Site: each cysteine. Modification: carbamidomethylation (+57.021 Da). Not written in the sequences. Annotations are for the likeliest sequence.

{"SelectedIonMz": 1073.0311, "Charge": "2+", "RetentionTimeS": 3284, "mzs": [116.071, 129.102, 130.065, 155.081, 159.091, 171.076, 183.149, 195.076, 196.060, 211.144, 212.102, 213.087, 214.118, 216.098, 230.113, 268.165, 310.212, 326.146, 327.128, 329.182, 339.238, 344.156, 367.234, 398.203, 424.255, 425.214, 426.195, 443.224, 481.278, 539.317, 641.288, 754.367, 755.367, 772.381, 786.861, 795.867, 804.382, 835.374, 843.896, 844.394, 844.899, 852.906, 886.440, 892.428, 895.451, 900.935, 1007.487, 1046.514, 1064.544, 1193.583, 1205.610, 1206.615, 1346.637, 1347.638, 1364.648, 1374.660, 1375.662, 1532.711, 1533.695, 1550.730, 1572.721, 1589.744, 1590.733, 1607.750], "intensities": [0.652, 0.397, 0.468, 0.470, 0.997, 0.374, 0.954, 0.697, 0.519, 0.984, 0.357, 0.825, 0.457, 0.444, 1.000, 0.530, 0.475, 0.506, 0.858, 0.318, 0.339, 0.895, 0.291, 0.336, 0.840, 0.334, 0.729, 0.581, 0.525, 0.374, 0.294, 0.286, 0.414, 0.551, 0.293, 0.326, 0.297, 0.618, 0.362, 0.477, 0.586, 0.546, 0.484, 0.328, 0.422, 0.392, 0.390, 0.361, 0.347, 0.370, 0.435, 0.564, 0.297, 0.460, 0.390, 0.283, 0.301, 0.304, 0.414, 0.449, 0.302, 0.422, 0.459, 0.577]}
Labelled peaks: 116.071 -> y1+ +P | 230.113 -> y2+ +N | 329.182 -> y3+ +V | 539.317 -> y5+ +PL | 216.098 -> b2+ +QS | 344.156 -> b3+ +Q | 443.224 -> b4+ +V | 772.381 -> b7+ +SEL | 212.102 -> y2-H2O+ | 213.087 -> y2-NH3+ | 424.255 -> y4-H2O+ | 326.146 -> b3-H2O+ | 327.128 -> b3-NH3+ | 425.214 -> b4-H2O+ | 426.195 -> b4-NH3+ | 641.288 -> b6-H2O+ | 754.367 -> b7-H2O+ | 1046.514 -> b9-NH3+ | 1532.711 -> b13-NH3+ | 843.896 -> b15-NH3++ | 268.165 -> int GPL | 310.212 -> int PLV | 367.234 -> int GPLV | 159.091 -> W immonium | 844.394 -> b15-NH3++ M+1 | 844.899 -> b15-NH3++ M+2
Call: QSQVSELKYEGNWGPLVNP
Match probability: 90%
Molecular formula: C96H145N25O31
Monoisotopic mass: 2144.0538 Da
Precursor mass error: -2.9 ppm
Cleavages seen: 8 of 18
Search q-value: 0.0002
From protein: Glycinin G4 (GY4, P02858)
Residues: 533-551
Protein's organism: Glycine max
Measured neutral mass: 2144.048 Da
Termini: one end was not made by the enzyme

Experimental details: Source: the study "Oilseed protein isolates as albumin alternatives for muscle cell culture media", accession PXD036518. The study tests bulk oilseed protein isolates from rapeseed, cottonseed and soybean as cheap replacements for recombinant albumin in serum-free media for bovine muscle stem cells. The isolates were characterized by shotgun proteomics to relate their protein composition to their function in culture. Alkaline extraction (pH 12.5), acid precipitation (pH 4.5), resolubilization at pH 7.2, 3 kDa ultrafiltration; DTT/IAA, S-trap trypsin digestion; nanoLC C18 100-min gradient, Orbitrap Exploris 480 DDA. Conditions of this sample: organism: Glycine max; material: soybean protein isolate; extract: alkaline extraction, acid precipitation, soluble at pH 7.2, ultrafiltration 3 kDa. The protease here was trypsin. Setup: Orbitrap Exploris 480, HCD.